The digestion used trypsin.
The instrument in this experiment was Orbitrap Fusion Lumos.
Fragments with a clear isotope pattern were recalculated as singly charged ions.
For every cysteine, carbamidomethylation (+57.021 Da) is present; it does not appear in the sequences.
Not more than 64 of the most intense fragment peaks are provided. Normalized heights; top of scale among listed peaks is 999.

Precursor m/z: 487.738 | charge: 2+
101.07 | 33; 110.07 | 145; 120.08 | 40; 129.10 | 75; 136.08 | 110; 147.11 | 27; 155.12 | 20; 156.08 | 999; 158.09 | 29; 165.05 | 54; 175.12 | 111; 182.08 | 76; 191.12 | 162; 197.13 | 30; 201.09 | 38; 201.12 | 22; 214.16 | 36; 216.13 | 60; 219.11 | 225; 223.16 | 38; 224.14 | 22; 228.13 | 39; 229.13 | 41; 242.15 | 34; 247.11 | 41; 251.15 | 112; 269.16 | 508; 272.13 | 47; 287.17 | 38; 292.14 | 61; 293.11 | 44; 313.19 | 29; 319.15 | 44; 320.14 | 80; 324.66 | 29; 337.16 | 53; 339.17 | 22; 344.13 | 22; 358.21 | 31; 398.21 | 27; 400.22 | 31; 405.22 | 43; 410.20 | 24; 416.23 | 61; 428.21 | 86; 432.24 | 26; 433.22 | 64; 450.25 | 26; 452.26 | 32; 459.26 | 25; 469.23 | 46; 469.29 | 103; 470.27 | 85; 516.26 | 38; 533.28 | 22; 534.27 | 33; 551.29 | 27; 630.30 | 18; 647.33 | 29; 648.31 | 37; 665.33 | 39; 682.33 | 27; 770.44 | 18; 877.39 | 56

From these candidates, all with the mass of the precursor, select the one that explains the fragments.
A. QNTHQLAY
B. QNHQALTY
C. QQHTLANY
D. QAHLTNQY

Answer: D (QAHLTNQY). The matched b and y ions number 1 for A, 1 for B, 1 for C and 5 for D.

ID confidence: 99%
Fragment matches:
182.08,y1 +Y
337.16,b3 +QAH
450.25,b4 +L
551.29,b5 +T
665.33,b6 +N
293.11,y2-NH3
319.15,b3-H2O
320.14,b3-NH3
432.24,b4-H2O
433.22,b4-NH3
533.28,b5-H2O
534.27,b5-NH3
647.33,b6-H2O
648.31,b6-NH3
324.66,b6-NH3++
101.07,a1
110.07,H immonium
136.08,Y immonium